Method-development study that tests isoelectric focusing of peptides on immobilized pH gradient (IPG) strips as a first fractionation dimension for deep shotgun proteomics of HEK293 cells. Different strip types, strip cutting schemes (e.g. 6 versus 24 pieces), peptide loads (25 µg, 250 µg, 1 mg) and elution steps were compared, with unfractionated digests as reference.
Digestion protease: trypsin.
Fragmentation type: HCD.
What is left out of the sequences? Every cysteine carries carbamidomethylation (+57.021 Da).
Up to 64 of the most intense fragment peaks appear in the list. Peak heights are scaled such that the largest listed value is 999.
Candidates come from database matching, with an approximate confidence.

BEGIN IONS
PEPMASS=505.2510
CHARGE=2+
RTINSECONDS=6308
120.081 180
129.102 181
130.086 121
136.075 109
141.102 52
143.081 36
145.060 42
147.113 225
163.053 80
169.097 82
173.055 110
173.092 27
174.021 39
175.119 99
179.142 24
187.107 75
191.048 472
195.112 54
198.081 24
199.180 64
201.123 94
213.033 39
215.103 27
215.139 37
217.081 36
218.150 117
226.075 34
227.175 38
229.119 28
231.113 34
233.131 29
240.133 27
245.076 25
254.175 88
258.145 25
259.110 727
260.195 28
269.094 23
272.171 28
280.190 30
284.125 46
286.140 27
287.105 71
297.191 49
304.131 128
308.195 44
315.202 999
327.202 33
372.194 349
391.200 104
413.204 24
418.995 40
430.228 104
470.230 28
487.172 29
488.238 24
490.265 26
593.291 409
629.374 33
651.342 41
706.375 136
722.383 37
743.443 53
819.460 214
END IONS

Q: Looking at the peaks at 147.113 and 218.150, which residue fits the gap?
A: For a gap of 71.037, the match is alanine (A), with residue mass 71.037.

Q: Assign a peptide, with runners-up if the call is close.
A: (carb)-M(ox)LIYDPAK [near certain, 99%]

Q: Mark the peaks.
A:
| m/z | ion |
|---|---|
| 147.11 | y1+ +K |
| 218.15 | y2+ +A |
| 315.20 | y3+ +P |
| 430.23 | y4+ +D |
| 593.29 | y5+ +Y |
| 706.38 | y6+ +I |
| 819.46 | y7+ +L |
| 191.05 | b1+ +(carb)-M(ox) |
| 304.13 | b2+ +L |
| 129.10 | y1-H2O+ |
| 130.09 | y1-NH3+ |
| 201.12 | y2-NH3+ |
| 297.19 | y3-H2O+ |
| 413.20 | y4-NH3+ |
| 240.13 | b2-CH4SO+ |
| 163.05 | a1+ |
| 141.10 | int(PA-CO) |
| 169.10 | int(PA) |
| 199.18 | int(LI-CO) |
| 227.18 | int(LI) |
| 284.13 | int(DPA) |
| 136.08 | imm. Y |

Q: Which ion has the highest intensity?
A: The peak at m/z 315.202 comes from y3+, that is, the last 3 residues (PAK), charge 1+.